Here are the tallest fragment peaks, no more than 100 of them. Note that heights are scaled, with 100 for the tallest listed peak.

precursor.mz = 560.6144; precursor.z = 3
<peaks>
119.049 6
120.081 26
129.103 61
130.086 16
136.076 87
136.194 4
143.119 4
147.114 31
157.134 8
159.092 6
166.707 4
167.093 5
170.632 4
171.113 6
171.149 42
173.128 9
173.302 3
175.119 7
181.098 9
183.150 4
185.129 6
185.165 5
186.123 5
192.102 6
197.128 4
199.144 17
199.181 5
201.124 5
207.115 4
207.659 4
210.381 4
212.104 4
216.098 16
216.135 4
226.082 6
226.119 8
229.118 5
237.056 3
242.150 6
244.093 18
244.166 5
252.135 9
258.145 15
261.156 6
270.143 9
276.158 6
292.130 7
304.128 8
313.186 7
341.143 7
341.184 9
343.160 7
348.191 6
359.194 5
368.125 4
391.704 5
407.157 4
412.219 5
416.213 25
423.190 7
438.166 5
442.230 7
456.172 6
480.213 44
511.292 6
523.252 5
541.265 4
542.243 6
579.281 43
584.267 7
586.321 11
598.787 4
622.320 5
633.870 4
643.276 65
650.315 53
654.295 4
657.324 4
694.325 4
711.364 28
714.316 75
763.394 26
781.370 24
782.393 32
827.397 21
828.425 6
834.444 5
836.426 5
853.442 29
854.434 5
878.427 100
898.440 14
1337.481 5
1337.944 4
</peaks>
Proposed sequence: VVNEPTAAALAYGM(+15.99)EK
Match probability: 99%
Modifications: oxidation on M14
Formula: C73H118N18O25S
Monoisotopic mass: 1678.8236 Da
Precursor error: -1.3 ppm
Intensity explained: 68%
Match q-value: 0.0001
From protein: Iron-sulfur cluster biogenesis chaperone, mitochondrial (BJF96_g2420, A0A2J8CSB9)
Residues: 210-225
Protein's organism: Verticillium dahliae
Measured neutral mass: 1678.821 Da
Residues the ladder does not order: P5-A7
Annotation: 147.114: y1 | 276.158: y2 | 423.190: y3 | 480.213: y4 | 643.276: y5 | 714.316: y6 | 827.397: y7 | 898.440: y8 | 199.144: b2 | 313.186: b3 | 442.230: b4 | 711.364: b7 | 782.393: b8 | 853.442: b9 | 129.103: y1-H2O | 130.086: y1-NH3 | 258.145: y2-H2O | 359.194: y3-CH4SO | 416.213: y4-CH4SO | 579.281: y5-CH4SO | 650.315: y6-CH4SO | 763.394: y7-CH4SO | 622.320: b6-H2O | 836.426: b9-NH3 | 171.149: a2 | 157.134: int AL-CO | 185.129: int AL | 216.098: int NE-CO | 226.082: int NE-H2O | 244.093: int NE | 252.135: int PTA-H2O | 270.143: int PTA | 292.130: int AYG | 341.143: int NEP | 341.184: int PTAA | 343.160: int VNE | 348.191: int LAY | 368.125: int YGM(+15.99) | 412.219: int PTAAA | 136.076: imm(Y)

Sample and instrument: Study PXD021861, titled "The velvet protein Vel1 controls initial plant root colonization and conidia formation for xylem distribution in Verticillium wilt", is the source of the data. The biological source of the sample is Verticillium dahliae JR2. Conditions of this sample: strain: JR2; material: mycelium; medium: potato dextrose medium; time: 72 h growth; extract: GFP-Trap affinity pull-down. The proteins had been digested by trypsin. Tandem mass spectra were obtained on Q Exactive HF. Note that fragments of known charge are reported as if singly charged.